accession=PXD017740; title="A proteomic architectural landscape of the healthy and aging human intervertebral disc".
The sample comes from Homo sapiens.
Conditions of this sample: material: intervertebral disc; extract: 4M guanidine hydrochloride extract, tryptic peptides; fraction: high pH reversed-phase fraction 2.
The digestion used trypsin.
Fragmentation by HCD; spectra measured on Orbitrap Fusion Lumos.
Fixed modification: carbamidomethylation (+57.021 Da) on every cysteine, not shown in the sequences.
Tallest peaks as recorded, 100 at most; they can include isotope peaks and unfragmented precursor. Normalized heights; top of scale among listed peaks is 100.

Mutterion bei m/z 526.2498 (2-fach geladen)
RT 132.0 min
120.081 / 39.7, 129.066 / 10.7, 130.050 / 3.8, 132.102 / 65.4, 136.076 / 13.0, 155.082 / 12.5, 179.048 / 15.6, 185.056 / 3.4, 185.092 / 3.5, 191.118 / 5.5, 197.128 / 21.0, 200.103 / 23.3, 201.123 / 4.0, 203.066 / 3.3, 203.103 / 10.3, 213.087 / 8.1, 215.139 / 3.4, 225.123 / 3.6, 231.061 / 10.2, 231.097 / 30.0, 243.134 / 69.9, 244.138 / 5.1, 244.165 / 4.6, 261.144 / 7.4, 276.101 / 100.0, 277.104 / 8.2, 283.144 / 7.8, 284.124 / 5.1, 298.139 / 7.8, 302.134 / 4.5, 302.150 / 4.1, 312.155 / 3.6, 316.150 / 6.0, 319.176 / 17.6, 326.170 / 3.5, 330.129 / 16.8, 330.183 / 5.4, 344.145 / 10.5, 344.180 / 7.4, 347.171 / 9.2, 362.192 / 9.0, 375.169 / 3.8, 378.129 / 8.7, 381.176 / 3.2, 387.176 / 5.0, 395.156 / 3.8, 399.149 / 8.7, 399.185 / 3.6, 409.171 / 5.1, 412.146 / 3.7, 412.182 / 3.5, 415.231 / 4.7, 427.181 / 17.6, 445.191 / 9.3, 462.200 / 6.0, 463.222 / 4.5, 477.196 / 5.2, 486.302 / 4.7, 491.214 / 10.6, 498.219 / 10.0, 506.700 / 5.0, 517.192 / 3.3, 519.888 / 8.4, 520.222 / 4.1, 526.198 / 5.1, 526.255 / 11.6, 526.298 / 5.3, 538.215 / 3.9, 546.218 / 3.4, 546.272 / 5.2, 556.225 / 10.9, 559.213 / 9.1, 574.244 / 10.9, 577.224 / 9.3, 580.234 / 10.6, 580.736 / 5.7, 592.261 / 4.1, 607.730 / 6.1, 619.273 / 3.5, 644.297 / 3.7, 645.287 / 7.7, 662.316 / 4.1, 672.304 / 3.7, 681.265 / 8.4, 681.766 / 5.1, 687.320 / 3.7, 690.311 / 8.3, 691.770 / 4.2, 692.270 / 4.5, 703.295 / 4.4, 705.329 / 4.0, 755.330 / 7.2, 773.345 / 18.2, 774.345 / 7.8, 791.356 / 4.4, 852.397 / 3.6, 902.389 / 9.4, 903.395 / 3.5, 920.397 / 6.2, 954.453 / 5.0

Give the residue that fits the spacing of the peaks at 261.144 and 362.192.
Between the peaks lies a gap of 101.048, matching threonine (T), for which the residue mass is 101.048.

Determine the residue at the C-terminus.
It is leucine or isoleucine (L/I).

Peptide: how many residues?
10 residues in total.

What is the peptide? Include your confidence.
AGAFDDLTEL
Confidence: 99%
Other contenders: none close

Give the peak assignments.
immonium F 120.081, b2+ 129.066, y1+ 132.102, b3+ 200.103, y2-H2O+ 243.134, y2-H2O+ M+1 244.138, y2+ 261.144, a4+ 319.176, internal DDL 344.145, y3-H2O+ 344.180, b4+ 347.171, y3+ 362.192, internal FDD 378.129, internal DDLT 445.191, b5+ 462.200, internal FDDL 491.214, b6-H2O+ 559.213, b6+ 577.224, a7+ 662.316, b7-H2O+ 672.304, y6-H2O+ 687.320, b7+ 690.311, y6+ 705.329, b8-H2O+ 773.345, b8-H2O+ M+1 774.345, b8+ 791.356, y7+ 852.397, b9-H2O+ 902.389, b9-H2O+ M+1 903.395, b9+ 920.397

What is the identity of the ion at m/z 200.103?
The annotation at m/z 200.103 is b3+, which stands for the first 3 residues (AGA), charge 1+.

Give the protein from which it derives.
Chondroadherin (CHAD, O15335), residues 116 to 125.